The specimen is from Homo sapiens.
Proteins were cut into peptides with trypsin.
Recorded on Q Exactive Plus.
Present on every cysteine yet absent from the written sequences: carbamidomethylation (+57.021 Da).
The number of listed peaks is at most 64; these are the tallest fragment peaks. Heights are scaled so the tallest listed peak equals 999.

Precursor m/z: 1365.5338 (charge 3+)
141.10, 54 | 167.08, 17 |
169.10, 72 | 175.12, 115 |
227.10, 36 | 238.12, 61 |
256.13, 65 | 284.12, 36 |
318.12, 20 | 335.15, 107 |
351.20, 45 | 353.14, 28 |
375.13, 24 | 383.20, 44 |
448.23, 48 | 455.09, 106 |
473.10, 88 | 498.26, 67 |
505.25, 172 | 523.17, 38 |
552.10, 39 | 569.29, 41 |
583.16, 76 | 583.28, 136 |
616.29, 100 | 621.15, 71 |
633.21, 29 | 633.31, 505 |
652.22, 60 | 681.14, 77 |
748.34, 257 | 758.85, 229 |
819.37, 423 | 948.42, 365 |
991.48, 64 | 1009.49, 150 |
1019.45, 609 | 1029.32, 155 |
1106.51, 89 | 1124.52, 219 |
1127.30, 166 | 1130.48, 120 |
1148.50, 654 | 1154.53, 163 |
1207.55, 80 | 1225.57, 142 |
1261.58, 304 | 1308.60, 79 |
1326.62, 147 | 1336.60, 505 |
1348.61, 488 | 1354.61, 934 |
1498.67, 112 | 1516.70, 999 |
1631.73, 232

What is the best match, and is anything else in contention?
EAPERPSLEDTEPS(ph)DS(ph)GDEMMDPASLEAEADQGLCR - 95%

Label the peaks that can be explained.
1516.70 -> y14 | 1354.61 -> b12 | 1148.50 -> y10 | 1019.45 -> y9 | 633.31 -> y5 | 1336.60 -> b12-H2O | 1348.61 -> y12 | 819.37 -> y7 | 948.42 -> y8 | 1261.58 -> y11 | 748.34 -> y6 | 1631.73 -> y15 | 758.85 -> y14²⁺ | 1124.52 -> b10 | 505.25 -> y4 | 1009.49 -> b9 | 1326.62 -> a12 | 1225.57 -> b11 | 583.28 -> b5 | 1130.48 -> y10-H2O | 175.12 -> y1 | 335.15 -> y2 | 616.29 -> y5-NH3 | 1106.51 -> b10-H2O | 1207.55 -> b11-H2O | 169.10 -> int AP | 498.26 -> int PASLE | 256.13 -> int PAS | 991.48 -> b9-H2O | 238.12 -> int PAS-H2O | 141.10 -> int AP-CO | 448.23 -> y3 | 383.20 -> int PER | 569.29 -> int PASLEA | 227.10 -> int PE | 284.12 -> int DPA | 318.12 -> y2-NH3

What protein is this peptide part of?
Non-structural maintenance of chromosomes element 4 homolog A (NSMCE4A, Q9NXX6), residues 48 to 83.

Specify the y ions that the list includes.
y1, y2, y3, y4, y5, y6, y7, y8, y9, y10, y11, y12, y14 and y15.